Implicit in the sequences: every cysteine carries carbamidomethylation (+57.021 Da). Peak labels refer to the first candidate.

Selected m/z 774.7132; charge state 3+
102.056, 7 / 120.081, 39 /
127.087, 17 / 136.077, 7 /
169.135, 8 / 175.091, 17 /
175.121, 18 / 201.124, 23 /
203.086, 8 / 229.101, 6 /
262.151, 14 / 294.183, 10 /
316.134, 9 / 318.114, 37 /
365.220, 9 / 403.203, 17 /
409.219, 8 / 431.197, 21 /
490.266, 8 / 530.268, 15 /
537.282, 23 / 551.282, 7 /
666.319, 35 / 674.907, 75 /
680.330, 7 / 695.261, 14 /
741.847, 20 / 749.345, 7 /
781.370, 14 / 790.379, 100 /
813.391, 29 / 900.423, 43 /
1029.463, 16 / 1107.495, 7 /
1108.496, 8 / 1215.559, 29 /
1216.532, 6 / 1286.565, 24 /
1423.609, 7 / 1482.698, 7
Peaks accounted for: immonium E = 102.056, immonium F = 120.081, a2 = 175.091, y1 = 175.121, b2 = 203.086, y2 = 262.151, int. PPV = 294.183, b3 = 318.114, int. PPVA = 365.220, a4 = 403.203, y3 = 409.219, b4 = 431.197, b5 = 530.268, y4 = 537.282, int. PPVAGE = 551.282, y5 = 666.319, y13++ = 741.847, y14-H2O++ = 781.370, y14++ = 790.379, y6 = 813.391, y7 = 900.423, y8 = 1029.463, y11 = 1286.565, y13 = 1482.698
Peptide candidates:
1) AMDIVVNPPVAGEESFEQFSR: confident, 99%
Mods: none | Explained intensity: 69% | Cleavages seen: 15 of 20 | From protein: Alanine aminotransferase 2 (GPT2, Q8TD30) | Protein positions: 384-404 | Species: Homo sapiens | Residues whose order the peaks leave open: A1-M2, V6-N7, P9-V10, A11-E13

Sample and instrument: Taxonomy: Homo sapiens. Sample conditions: method: Q Exactive, LC-MS/MS. The spectra were recorded with HCD fragmentation.